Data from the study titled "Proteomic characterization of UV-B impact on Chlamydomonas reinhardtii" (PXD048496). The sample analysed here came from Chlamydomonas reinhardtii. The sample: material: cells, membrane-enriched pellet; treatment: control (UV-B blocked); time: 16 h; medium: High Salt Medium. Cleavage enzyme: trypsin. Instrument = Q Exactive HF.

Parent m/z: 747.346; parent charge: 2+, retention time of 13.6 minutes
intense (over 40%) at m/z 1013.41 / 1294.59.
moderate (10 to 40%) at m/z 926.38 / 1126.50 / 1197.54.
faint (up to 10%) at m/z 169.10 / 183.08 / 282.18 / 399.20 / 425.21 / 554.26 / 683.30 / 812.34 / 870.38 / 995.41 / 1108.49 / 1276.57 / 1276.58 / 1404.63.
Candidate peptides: {"AQPALSNEEEYSR": 0.99}
Elemental formula: C62H96N18O25
Calculated mass: 1492.6794 Da
Share of listed intensity explained: 96%
Backbone bonds with an ion: 9 of 12
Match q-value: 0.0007
Protein match: Serine hydroxymethyltransferase (shmt, Q8W4V3)
Organism: Chlamydomonas reinhardtii
Observed mass: 1492.677 Da
Fragment assignments: 169.10: internal PA | 183.08: b2-NH3+ | 282.18: internal PAL | 425.21: y3+ | 554.26: y4+ | 683.30: y5+ | 812.34: y6+ | 926.38: y7+ | 995.41: y8-H2O+ | 1013.41: y8+ | 1108.49: y9-H2O+ | 1126.50: y9+ | 1197.54: y10+ | 1276.58: y11-H2O+ | 1294.59: y11+ | 1404.63: y12-H2O+